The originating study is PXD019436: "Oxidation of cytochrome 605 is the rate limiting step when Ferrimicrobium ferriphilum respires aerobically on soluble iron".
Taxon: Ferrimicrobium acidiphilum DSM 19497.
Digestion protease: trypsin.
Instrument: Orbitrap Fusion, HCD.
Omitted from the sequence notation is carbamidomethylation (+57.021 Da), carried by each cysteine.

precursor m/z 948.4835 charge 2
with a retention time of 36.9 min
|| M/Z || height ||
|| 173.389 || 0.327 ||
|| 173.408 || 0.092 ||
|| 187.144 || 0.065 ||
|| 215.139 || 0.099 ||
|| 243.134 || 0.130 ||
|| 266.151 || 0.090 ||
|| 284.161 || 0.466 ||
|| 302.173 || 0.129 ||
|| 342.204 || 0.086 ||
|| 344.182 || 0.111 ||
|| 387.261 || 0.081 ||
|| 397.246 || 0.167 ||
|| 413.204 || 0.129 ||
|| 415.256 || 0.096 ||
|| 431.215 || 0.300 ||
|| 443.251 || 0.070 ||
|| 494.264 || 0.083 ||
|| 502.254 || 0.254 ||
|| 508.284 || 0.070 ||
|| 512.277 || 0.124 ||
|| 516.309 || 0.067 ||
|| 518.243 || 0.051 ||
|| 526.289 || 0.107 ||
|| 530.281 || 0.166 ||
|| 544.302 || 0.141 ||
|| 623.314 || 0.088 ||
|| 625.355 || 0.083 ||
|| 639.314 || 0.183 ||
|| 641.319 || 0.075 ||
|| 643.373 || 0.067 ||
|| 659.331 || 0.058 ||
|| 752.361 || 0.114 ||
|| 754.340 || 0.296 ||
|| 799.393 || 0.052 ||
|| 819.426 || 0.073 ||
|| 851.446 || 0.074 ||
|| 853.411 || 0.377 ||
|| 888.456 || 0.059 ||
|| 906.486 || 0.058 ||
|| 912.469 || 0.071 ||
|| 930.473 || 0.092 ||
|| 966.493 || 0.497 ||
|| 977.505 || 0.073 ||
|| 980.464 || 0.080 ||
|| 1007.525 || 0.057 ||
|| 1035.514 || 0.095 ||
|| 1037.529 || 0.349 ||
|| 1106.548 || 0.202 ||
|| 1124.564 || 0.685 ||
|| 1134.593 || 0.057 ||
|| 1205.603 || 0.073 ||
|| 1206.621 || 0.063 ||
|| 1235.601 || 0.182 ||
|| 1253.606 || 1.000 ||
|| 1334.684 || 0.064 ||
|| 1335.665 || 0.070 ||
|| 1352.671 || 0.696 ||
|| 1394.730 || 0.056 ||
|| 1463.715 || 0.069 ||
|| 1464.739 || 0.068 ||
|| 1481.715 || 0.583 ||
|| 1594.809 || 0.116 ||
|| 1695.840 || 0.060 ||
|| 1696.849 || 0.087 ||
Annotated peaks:
  502.254 y5
  639.314 y6 +H
  754.340 y7 +D
  853.411 y8 +V
  966.493 y9 +L
  1037.529 y10 +A
  1124.564 y11 +S
  1253.606 y12 +E
  1352.671 y13 +V
  1481.715 y14 +E
  1594.809 y15 +L
  1695.840 y16 +T
  302.173 b3 +IST
  415.256 b4 +L
  544.302 b5 +E
  643.373 b6 +V
  930.473 b9 +ESA
  1394.730 b13
  1106.548 y11-H2O
  1235.601 y12-H2O
  1334.684 y13-H2O
  1463.715 y14-H2O
  284.161 b3-H2O
  397.246 b4-H2O
  526.289 b5-H2O
  625.355 b6-H2O
  912.469 b9-H2O
  387.261 a4
  516.309 a5
  187.144 internal TL-CO
  215.139 internal TL
  243.134 internal LE
  342.204 internal LEV
  344.182 internal TLE
  431.215 internal STLE
  443.251 internal TLEV
  1696.849 y16 M+1
Top candidate: ISTLEVESALVDHPSVAE
Reliability: 0.99
Not ruled out: none close
Molecular formula: C82H134N20O31
Theoretical neutral mass: 1894.9524 Da
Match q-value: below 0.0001
Protein match: Acetate--CoA ligase (acsA2, A0A0D8FRT3)
Position in protein: 534-551
Observed mass: 1894.952 Da
Peptide ends: one end was not made by the enzyme
Residues whose order the peaks leave open: I1-S2, P14-E18